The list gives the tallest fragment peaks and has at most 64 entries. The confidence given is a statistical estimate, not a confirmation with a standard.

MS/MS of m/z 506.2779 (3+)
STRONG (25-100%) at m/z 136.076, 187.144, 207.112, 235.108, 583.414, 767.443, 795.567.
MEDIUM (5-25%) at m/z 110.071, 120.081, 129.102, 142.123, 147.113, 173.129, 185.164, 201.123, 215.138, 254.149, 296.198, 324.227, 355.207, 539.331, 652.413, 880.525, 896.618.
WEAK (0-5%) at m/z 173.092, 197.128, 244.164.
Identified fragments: y1 +K at 147.113 | y3 +HA at 355.207 | y5 +AL at 539.331 | y6 +L at 652.413 | y7 +D at 767.443 | y8 +L at 880.525 | b2 +YA at 235.108 | y1-H2O at 129.102 | y2-NH3 at 201.123 | a2 at 207.112 | internal-TA at 173.092 | imm(H) at 110.071 | imm(Y) at 136.076
ID: YAVTAMLDLALHAK [confident]
PTMs: none
Molecular formula: C69H113N17O19S
Calculated mass: 1515.8119 Da
Error: -0.0 ppm
Explained intensity: 60%
Cleavages seen: 7 of 13
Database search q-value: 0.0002
Taxon: Pseudomonas putida
Stretches of unproven order: Y1-A2, V3-M6, A10-L11, H12-A13

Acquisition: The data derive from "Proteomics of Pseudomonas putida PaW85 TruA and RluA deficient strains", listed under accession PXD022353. Taxon: Pseudomonas putida KT2440. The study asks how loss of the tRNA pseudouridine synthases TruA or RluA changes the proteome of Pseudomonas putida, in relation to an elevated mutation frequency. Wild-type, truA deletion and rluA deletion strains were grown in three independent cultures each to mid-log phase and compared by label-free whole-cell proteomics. Recorded for this sample: strain: PaW85 (KT2440 isogenic); material: whole cells; genotype: rluA deletion; medium: M9 glucose + casamino acids; time: mid-log phase. Digestion of the proteins employed trypsin. Source instrument: LTQ Orbitrap XL.